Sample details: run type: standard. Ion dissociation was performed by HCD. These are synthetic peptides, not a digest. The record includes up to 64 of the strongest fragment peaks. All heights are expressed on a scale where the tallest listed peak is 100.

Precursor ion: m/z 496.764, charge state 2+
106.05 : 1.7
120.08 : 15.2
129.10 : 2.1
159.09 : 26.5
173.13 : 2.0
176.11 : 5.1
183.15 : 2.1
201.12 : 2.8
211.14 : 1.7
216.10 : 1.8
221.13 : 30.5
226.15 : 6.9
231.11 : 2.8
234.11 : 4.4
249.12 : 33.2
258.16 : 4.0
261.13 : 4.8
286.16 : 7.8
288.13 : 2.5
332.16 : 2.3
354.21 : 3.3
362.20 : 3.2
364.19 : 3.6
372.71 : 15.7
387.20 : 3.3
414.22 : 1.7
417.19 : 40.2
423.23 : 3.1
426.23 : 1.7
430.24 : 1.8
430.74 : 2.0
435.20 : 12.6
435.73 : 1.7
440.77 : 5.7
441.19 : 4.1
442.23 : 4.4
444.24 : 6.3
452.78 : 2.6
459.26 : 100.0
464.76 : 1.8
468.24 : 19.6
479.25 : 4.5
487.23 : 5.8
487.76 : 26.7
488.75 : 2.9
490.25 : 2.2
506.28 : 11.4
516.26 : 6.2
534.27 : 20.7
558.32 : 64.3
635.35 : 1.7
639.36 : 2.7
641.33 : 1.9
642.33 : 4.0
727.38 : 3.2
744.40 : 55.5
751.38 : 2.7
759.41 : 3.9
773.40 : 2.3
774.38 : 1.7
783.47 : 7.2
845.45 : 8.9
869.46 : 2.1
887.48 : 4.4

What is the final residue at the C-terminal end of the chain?
Serine, symbol S.

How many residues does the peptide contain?
Length: 8 residues.

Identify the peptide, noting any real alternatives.
FTWVPKQS
ID confidence: 0.99

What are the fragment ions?
459.26 y(4)+ | 558.32 y(5)+ | 744.40 y(6)+ | 417.19 b(3)-H2O+ | 249.12 b(2)+ | 221.13 a(2)+ | 487.76 precursor-H2O++ | 159.09 imm. W | 534.27 b(4)+ | 372.71 y(6)++ | 120.08 imm. F | 435.20 b(3)+ | 506.28 a(4)+ | 845.45 y(7)+ | 286.16 int WV | 226.15 int PK | 444.24 b(7)++ | 516.26 b(4)-H2O+ | 442.23 y(4)-NH3+ | 234.11 y(2)+ | 887.48 b(7)+ | 258.16 int WV-CO | 759.41 b(6)+ | 364.19 y(6)-NH3++ | 387.20 int TWV | 354.21 int PKQ | 362.20 y(3)+ | 727.38 y(6)-NH3+ | 423.23 y(7)++ | 231.11 b(2)-H2O+ | 288.13 int TW | 869.46 b(7)-H2O+ | 216.10 y(2)-H2O+ | 106.05 y(1)+

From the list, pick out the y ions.
y1, y2, y3, y4, y5, y6 and y7.

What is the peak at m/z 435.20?
Ion: b(3)+. m/z: 435.20. Corresponds to the first 3 residues (FTW), charge 1+.

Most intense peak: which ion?
m/z 459.26, ion y(4)+, the last 4 residues (PKQS), charge 1+.

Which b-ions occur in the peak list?
b2, b3, b4, b6 and b7.